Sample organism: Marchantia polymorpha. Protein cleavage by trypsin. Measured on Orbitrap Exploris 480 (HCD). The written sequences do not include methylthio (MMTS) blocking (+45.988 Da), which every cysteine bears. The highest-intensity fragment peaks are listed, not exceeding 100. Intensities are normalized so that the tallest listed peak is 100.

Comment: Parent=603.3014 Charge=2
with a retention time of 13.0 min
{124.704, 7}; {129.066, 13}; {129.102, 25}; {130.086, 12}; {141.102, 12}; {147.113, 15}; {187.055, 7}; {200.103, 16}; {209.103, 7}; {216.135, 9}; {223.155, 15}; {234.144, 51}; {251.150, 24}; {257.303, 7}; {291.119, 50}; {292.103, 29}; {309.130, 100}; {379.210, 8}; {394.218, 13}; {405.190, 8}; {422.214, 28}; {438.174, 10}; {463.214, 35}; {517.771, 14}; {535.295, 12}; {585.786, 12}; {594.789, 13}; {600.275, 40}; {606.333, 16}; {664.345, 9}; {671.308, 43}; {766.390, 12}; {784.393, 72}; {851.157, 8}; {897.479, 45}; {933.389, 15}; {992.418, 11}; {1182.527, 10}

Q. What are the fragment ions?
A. [(147.113, "y1+ +K"), (234.144, "y2+ +S"), (463.214, "y5+ +GGD"), (600.275, "y6+ +H"), (671.308, "y7+ +A"), (784.393, "y8+ +L"), (897.479, "y9+ +I"), (517.771, "y10++ +H"), (309.130, "b3+ +GNH"), (422.214, "b4+ +I"), (535.295, "b5+ +L"), (606.333, "b6+ +A"), (129.102, "y1-H2O+"), (130.086, "y1-NH3+"), (216.135, "y2-H2O+"), (766.390, "y8-H2O+"), (291.119, "b3-H2O+"), (292.103, "b3-NH3+"), (405.190, "b4-NH3+"), (394.218, "a4+"), (594.789, "precursor-NH3++"), (209.103, "internal-AH"), (223.155, "internal-HI-CO"), (251.150, "internal-HI"), (379.210, "internal-LAHG")]

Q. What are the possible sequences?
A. GNHILAHGGDSK 99%

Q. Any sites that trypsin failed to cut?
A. Missed sites: 0.

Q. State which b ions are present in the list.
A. b3, b4, b5 and b6.